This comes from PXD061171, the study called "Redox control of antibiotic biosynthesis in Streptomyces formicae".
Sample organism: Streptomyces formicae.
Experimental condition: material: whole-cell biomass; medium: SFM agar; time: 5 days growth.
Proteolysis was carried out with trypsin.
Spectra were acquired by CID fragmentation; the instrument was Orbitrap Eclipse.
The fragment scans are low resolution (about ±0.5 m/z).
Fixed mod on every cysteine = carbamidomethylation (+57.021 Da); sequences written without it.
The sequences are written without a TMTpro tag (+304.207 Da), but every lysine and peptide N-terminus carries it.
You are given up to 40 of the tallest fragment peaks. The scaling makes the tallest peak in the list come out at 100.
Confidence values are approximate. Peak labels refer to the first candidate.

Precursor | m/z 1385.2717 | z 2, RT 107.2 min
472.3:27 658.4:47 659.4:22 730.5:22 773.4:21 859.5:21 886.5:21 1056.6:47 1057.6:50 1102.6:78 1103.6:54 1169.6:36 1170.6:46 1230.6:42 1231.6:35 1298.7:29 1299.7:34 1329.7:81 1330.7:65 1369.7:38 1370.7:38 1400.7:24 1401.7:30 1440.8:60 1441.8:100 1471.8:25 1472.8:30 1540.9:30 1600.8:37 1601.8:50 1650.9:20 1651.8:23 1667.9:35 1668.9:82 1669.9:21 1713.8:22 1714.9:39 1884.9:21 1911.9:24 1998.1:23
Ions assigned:
- y4, 472.3
- y6, 658.4
- y7, 773.4
- y8, 886.5
- y10, 1056.6
- y11, 1169.6
- y12, 1298.7
- y13, 1369.7
- y14, 1440.8
- y16, 1667.9
- b4, 730.5
- b5, 859.5
- b7, 1102.6
- b8, 1230.6
- b9, 1329.7
- b10, 1400.7
- b11, 1471.8
- b12, 1600.8
- b13, 1713.8
- y16-NH3, 1650.9
- y6+i, 659.4
- b7+i, 1103.6
- b8+i, 1231.6
- b9+i, 1330.7
- y13+i, 1370.7
- y16-NH3+i, 1651.8
Possible peptides:
* LALQEQDQVAAELGLLDADALLR (confidence 99%)
Formula: C115[13C]7H206N30[15N]2O40
Backbone bonds with an ion: 13 of 22
Source protein: Bifunctional uridylyltransferase/uridylyl-removing enzyme (glnD, A0A291QGY9)
Position in protein: 250-272